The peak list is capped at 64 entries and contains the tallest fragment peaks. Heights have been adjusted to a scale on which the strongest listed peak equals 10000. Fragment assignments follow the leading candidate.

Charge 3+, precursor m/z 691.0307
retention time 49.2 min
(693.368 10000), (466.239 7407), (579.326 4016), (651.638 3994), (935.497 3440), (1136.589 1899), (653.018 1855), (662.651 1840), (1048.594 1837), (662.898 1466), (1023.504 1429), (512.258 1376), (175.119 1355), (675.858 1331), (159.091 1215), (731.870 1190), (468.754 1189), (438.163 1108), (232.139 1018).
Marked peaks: 175.119 = y1, 232.139 = y2, 466.239 = y4, 512.258 = b10++, 579.326 = y5, 693.368 = y6, 935.497 = y7, 1023.504 = b10, 1048.594 = y8, 1136.589 = b11
ID: KEVHLGAC(+57.02)GALK(+114.04)NISFGR
Estimated confidence: strong, 90%
Close rivals: none close
Elemental formula: C89H147N29O26S; Theoretical neutral mass: 2070.0793 Da; Precursor mass error: -4.3 ppm; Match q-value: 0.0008; Order not shown by the fragments: K1-A10, S15-F16

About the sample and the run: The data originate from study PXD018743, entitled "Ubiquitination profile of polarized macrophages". Taxonomy: Mus musculus. The sample: material: macrophages; treatment: vehicle (PBS); extract: K-ε-GG ubiquitin remnant peptide enrichment. The proteins had been digested by trypsin. The instrument in this experiment was Q Exactive; ions were fragmented by HCD.